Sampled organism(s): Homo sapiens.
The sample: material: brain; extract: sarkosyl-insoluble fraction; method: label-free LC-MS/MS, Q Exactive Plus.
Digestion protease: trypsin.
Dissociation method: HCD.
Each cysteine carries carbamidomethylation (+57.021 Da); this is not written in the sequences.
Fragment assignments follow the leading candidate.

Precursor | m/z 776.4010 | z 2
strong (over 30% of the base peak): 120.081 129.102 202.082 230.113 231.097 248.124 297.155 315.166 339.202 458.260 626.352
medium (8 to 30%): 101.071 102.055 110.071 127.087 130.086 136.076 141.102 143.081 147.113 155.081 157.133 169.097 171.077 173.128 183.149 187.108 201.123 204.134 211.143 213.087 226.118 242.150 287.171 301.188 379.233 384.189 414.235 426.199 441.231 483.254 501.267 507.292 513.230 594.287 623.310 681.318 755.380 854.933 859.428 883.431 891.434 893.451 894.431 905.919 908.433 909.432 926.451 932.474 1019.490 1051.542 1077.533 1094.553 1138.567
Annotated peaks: 248.124 is y(2) +QT | 458.260 is y(4) +PL | 626.352 is y(6) +PA | 1051.542 is y(10) | 1138.567 is y(11) +S | 202.082 is b(2) +NS | 315.166 is b(3) +L | 414.235 is b(4) +V | 501.267 is b(5) +S | 926.451 is b(9) | 1094.553 is b(11) +PA | 102.055 is y(1)-H2O | 230.113 is y(2)-H2O | 231.097 is y(2)-NH3 | 441.231 is y(4)-NH3 | 297.155 is b(3)-H2O | 483.254 is b(5)-H2O | 909.432 is b(9)-NH3 | 287.171 is a(3) | 141.102 is PA-CO internal | 169.097 is PA internal | 173.128 is SL-CO internal | 183.149 is PL-CO internal | 187.108 is VS internal | 201.123 is SL internal | 211.143 is PL internal | 242.150 is LQ internal | 339.202 is PLQ internal | 379.233 is PAPL internal | 384.189 is SPAQ internal | 426.199 is PAQE internal | 507.292 is PAPLQ internal | 594.287 is PAQEPA internal | 101.071 is Imm-Q
Candidate sequences: {"NSLVSPAQEPAPLQT": "99%"}
PTMs: none
Elemental formula: C67H110N18O24
Calculated mass: 1550.7940 Da
Precursor mass error: -4.2 ppm
Taxon: Homo sapiens
Measured neutral mass: 1550.787 Da
Stretches of unproven order: N1-S2, P6-E9, P10-A11, P12-L13, Q14-T15